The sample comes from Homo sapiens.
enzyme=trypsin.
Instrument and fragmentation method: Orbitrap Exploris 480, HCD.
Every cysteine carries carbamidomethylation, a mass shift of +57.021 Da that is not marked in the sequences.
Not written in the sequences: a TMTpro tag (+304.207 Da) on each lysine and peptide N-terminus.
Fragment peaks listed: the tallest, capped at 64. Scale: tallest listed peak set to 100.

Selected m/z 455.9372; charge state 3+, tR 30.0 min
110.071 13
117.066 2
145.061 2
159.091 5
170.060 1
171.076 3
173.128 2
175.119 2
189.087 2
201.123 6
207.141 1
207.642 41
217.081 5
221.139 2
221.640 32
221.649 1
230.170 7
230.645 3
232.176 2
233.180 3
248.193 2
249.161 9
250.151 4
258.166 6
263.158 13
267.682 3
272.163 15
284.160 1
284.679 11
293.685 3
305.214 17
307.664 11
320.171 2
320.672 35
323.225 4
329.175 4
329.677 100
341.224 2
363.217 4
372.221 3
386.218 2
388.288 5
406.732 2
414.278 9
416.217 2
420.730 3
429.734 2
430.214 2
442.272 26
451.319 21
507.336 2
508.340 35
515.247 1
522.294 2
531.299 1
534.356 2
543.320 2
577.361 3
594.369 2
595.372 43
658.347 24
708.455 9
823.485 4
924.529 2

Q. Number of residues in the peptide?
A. Length: 7 residues.

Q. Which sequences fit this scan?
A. HTDLSGK 99%

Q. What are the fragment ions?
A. imm H 110.071, internal SG-CO 117.066, internal SG 145.061, internal LS-CO 173.128, internal TD-CO 189.087, internal LS 201.123, internal TD 217.081, b1++ 221.640, b2-H2O++ 263.158, b2++ 272.163, cleaved tag 305.214, b3-H2O++ 320.672, b3++ 329.677, b4++ 386.218, a1 414.278, b5-H2O++ 420.730, b5++ 429.734, b1 442.272, y1 451.319, y2 508.340, b2 543.320, y3-H2O 577.361, y3 595.372, b3 658.347, y4 708.455, y5 823.485, y6 924.529

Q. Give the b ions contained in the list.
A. b1, b2, b3, b4 and b5.